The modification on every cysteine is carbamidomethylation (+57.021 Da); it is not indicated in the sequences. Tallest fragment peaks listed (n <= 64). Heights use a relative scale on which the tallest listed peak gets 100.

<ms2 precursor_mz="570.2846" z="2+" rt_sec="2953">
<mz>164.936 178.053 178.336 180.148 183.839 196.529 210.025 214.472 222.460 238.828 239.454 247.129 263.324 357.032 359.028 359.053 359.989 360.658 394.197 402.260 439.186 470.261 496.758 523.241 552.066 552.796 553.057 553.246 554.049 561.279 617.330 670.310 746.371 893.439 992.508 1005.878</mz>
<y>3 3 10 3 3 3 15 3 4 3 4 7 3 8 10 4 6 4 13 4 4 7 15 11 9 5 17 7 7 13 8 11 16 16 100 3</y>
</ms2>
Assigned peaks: 247.129 y2, 394.197 y3, 470.261 b5, 523.241 y4, 561.279 prec-H2O^2, 617.330 b6, 670.310 y5, 746.371 b7, 893.439 b8, 992.508 b9
Candidates, best first:
#1 ILGGEFEFVE (firm)
PTMs: none
Chemical formula: C54H78N10O17
Backbone bonds with an ion: 5 of 9
From protein: GTPase Obg (obg, Q99TK9)

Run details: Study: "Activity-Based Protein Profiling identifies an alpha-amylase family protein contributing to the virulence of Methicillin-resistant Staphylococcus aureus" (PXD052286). Material from Staphylococcus aureus was analysed. Conditions of this sample: strain: USA300 JE2; material: cells; medium: tryptic soy agar with 100 mM MgCl2; time: 24 h growth; extract: streptavidin enrichment of probe-labelled proteins. The proteins had been digested by trypsin. For these measurements the instrument was LTQ Orbitrap and fragmentation was done by CID.